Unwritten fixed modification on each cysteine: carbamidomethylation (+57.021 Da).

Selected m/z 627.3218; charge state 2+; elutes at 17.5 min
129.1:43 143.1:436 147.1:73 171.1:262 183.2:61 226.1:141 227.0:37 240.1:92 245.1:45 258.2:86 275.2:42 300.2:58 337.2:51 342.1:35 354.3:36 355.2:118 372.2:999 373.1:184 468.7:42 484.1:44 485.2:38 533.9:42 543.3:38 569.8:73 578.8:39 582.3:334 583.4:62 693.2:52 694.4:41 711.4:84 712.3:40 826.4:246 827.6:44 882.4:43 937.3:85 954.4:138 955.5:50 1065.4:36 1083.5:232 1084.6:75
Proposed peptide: AVEQDEPIPQK
Assignment confidence: near certain, 99%
PTMs: none
Monoisotopic mass: 1252.6299 Da
Mass error: -0.7 ppm
Share of listed intensity explained: 80%
Protein match: Ral GTPase-activating protein subunit alpha-1 (RALGAPA1, Q6GYQ0)
Fragment ions: 129.1 y1-18, 143.1 a2, 147.1 y1, 171.1 b2, 258.2 y2-17, 275.2 y2, 300.2 b3, 354.3 y3-18, 355.2 y3-17, 372.2 y3, 373.1 y3+i, 543.3 b5, 582.3 y5, 583.4 y5+i, 711.4 y6, 712.3 y6+i, 826.4 y7, 827.6 y7+i, 882.4 b8, 954.4 y8, 955.5 y8+i, 1065.4 y9-18, 1083.5 y9, 1084.6 y9+i

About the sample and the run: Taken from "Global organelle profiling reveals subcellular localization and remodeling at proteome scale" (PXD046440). Species listed for the study: Homo sapiens and Human coronavirus OC43. The study maps the subcellular location of human proteins by immuno-capture of organelles and subcellular structures from HEK293 cells carrying CRISPR-introduced endogenous tags, followed by mass spectrometry. It also profiles how protein localization changes after infection with coronavirus OC43. A centrifugation-based nuclear/organelle/cytosol fractionation complements the immunoprecipitations. The sample: strain: HEK293; material: cells. Enzyme: trypsin. The measurements used Orbitrap Fusion Lumos as the mass spectrometer and HCD for fragmentation. The fragment scans are low resolution (about ±0.5 m/z).